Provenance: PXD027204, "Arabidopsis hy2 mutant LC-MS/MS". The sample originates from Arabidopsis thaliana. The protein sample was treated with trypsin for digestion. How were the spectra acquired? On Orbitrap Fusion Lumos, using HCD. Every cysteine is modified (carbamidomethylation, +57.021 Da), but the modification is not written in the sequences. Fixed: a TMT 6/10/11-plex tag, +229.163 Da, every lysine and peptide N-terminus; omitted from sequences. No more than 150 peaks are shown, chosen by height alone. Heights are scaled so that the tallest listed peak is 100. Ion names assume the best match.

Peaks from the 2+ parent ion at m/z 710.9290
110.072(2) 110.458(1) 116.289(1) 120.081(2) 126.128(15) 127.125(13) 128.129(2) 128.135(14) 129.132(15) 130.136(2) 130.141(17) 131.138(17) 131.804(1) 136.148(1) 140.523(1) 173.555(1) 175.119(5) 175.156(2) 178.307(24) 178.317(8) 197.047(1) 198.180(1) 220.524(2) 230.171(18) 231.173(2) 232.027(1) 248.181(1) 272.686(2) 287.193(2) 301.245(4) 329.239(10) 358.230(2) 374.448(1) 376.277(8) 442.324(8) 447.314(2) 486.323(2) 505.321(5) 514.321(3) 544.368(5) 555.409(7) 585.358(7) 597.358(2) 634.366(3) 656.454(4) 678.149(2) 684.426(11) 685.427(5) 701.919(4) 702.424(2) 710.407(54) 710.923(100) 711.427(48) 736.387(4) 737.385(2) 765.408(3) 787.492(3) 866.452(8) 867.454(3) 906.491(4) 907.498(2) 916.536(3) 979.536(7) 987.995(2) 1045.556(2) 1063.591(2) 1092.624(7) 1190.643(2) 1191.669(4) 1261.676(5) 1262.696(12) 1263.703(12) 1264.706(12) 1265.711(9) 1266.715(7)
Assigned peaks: 230.171 cleaved tag, 130.141 tag reporter, 131.138 tag reporter, 129.132 tag reporter, 126.128 tag reporter, 128.135 tag reporter, 127.125 tag reporter, 329.239 b1, 866.452 y5, 376.277 y1, 442.324 b2, 1092.624 y7, 979.536 y6, 555.409 b3, 505.321 y2, 656.454 b4, 701.919 precursor-H2O++, 301.245 a1, 765.408 y4, 867.454 y5 isotope, 916.536 b6, 787.492 b5, 634.366 y3, 702.424 precursor-H2O++ isotope, 128.129 tag reporter, 130.136 tag reporter, 231.173 cleaved tag isotope
Match: VLLTMEEK
Est. probability: 0.99
Next best: none found
Mods: only the fixed ones; Elemental formula: C58[13C]8H115N11[15N]2O18S; Calculated monoisotopic mass: 1419.8413 Da; Bond coverage: 7 of 7; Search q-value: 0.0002
Further peaks fit a co-eluting peptide: GAGVAVPMFSVR [z=2] - 175.119 y1, 358.230 b2, 514.321 b4, 585.358 b5, 684.426 b6, 736.387 y6, 906.491 y8